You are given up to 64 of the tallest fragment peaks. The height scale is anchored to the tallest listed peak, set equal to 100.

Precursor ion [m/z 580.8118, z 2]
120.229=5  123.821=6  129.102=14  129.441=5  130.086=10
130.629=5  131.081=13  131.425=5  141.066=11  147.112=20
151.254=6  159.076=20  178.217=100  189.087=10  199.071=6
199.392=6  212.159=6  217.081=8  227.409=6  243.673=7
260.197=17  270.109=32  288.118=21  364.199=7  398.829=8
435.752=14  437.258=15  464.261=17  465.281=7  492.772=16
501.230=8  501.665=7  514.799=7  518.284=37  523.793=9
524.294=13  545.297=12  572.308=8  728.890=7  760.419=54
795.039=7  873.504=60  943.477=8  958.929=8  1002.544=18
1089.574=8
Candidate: ASELK[+114.0429]EEIK
Estimated confidence: 99%
PTMs: a diglycine remnant of ubiquitin on K5
Molecular formula: C49H85N13O19
Calculated monoisotopic mass: 1159.6085 Da
Mass error: +0.5 ppm
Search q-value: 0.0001
Source protein: Condensin complex subunit 3 (NCAPG, Q9BPX3)
Measured neutral mass: 1159.609 Da
Assignments:
873.50	y6
760.42	y5
518.28	y4
270.11	b3-H2O
288.12	b3
159.08	b2
147.11	y1
1002.54	y7
260.20	y2
492.77	y7-H2O++
437.26	y6++
129.10	y1-H2O
131.08	a2
545.30	y8++
141.07	b2-H2O
130.09	y1-NH3
189.09	int SE-CO
501.23	int K[+114.0429]EE
572.31	p-NH3++
217.08	int SE
1089.57	y8
199.07	int SE-H2O

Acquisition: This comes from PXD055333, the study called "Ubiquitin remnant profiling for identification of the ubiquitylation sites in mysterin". Material from Homo sapiens was analysed. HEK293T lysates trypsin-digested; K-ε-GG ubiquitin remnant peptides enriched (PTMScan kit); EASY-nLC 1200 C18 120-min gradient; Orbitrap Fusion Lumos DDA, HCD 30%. Experimental condition: strain: HEK293T; material: cells; genotype: mysterin RZ finger mutant (H4509A) overexpression; extract: K-ε-GG ubiquitin remnant peptide enrichment. Digestion protease: trypsin. These are HCD spectra acquired on Orbitrap Fusion Lumos.